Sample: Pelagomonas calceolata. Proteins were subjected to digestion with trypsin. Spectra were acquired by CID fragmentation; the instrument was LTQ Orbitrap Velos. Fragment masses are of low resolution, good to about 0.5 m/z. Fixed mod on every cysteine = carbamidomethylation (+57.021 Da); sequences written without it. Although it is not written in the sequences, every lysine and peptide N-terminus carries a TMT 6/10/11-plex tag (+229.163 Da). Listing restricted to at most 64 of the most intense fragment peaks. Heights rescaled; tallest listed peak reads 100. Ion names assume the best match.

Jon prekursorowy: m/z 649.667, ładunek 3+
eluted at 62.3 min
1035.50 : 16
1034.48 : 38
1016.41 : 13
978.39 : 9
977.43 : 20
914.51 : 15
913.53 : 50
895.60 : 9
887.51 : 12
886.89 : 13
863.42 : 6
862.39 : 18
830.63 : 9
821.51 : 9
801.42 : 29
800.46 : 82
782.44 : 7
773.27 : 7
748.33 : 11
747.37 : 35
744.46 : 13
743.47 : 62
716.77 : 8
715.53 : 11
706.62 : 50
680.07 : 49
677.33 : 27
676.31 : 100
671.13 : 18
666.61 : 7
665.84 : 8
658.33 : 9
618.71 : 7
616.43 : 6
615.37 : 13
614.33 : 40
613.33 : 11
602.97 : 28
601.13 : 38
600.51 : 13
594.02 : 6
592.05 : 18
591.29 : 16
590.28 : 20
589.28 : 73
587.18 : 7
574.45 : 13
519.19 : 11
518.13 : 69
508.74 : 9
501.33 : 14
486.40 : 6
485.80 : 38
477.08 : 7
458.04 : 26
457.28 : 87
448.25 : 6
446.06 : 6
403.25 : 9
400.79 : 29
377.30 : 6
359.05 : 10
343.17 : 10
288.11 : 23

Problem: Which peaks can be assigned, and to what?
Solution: 288.11 y2 +LR | 403.25 y3 +D | 589.28 y5 +AD | 676.31 y6 +S | 747.37 y7 +A | 862.39 y8 +D | 977.43 y9 +D | 1034.48 y10 +G | 574.45 y11^2+ +L | 602.97 y12^2+ +G | 343.17 b1 +I | 501.33 b3 +SA | 614.33 b4 +L | 743.47 b5 +E | 800.46 b6 +G | 913.53 b7 +L | 485.80 b8^2+ +G | 601.13 b10^2+ +DD | 680.07 b12^2+ +AS | 830.63 b15^2+ +ADD | 886.89 b16^2+ +L | 1016.41 y10-H2O | 508.74 y10-H2O^2+ | 782.44 b6-H2O | 895.60 b7-H2O | 592.05 b10-H2O^2+ | 706.62 b13-H2O^2+ | 821.51 b15-H2O^2+ | 518.13 y4 or y10^2+ | 658.33 y6-H2O or y13-H2O^2+ | 590.28 y5 isotope | 615.37 b4 isotope | 677.33 y6 isotope | 744.46 b5 isotope | 748.33 y7 isotope | 801.42 b6 isotope | 863.42 y8 isotope | 914.51 b7 isotope | 978.39 y9 isotope | 1035.50 y10 isotope

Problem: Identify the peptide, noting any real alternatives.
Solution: {"ISALEGLGDDASADDLR": "firm, 99%"}

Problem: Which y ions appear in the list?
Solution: y2, y3, y5, y6, y7, y8, y9, y10, y11 and y12.

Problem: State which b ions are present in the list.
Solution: b1, b3, b4, b5, b6, b7, b8, b10, b12, b15 and b16.